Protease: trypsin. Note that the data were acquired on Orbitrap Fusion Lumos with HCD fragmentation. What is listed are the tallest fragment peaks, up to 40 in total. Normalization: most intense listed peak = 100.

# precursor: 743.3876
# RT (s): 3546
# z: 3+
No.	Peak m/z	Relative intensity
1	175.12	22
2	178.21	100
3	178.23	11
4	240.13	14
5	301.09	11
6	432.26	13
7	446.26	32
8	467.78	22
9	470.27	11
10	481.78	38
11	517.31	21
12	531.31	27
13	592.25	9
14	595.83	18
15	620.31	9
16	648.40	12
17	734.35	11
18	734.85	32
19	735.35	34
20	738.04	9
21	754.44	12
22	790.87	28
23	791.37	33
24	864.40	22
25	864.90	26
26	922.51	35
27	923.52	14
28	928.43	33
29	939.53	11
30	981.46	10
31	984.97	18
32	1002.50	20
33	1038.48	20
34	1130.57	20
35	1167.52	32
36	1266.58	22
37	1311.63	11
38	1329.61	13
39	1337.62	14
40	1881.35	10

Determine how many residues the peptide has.
19 residues long.

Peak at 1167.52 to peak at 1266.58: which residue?
Observed difference: 99.06. Matching residue: valine (V). Residue mass: 99.07.

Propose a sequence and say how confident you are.
VRQLKEHAVEGDCDFQLLK (99%)

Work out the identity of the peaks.
b8++	481.78
b16++	928.43
b14++ iso1	791.37
b7++	446.26
y10+	1167.52
b14++	790.87
b9++	531.31
b15++ iso1	864.90
b15++	864.40
y11+	1266.58
y9+	1038.48
b17++	984.97
b10++	595.83
y12+	1337.62
b6+	754.44
y5+	648.40
y8+	981.46